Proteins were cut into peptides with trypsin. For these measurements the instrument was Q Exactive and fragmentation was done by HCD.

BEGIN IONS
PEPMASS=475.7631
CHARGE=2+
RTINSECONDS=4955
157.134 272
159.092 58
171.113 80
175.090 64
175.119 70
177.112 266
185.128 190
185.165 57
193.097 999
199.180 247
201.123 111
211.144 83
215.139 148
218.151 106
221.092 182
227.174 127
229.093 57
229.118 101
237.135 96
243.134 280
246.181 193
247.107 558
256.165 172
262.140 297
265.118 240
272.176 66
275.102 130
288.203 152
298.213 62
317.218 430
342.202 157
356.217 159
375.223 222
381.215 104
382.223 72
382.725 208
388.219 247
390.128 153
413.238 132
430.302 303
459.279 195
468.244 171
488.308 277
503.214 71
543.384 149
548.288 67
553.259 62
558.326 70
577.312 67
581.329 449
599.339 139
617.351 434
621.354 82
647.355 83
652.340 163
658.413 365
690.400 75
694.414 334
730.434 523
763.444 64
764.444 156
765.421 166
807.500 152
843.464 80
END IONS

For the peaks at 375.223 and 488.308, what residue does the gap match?
They sit 113.085 apart, and that matches leucine or isoleucine (L/I) (residue mass 113.084).

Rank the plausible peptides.
GYIEIIDK
Probability correct: 95%

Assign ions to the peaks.
193.097 -> a2, 221.092 -> b2, 262.140 -> y2, 342.202 -> int IID, 356.217 -> int IEI, 375.223 -> y3, 488.308 -> y4, 599.339 -> y5-H2O, 617.351 -> y5, 730.434 -> y6
Another precursor seems to contribute: AALILSYAK [z=2] - 218.151 -> y2, 256.165 -> b3, 381.215 -> y3, 468.244 -> y4, 581.329 -> y5, 694.414 -> y6, 807.500 -> y7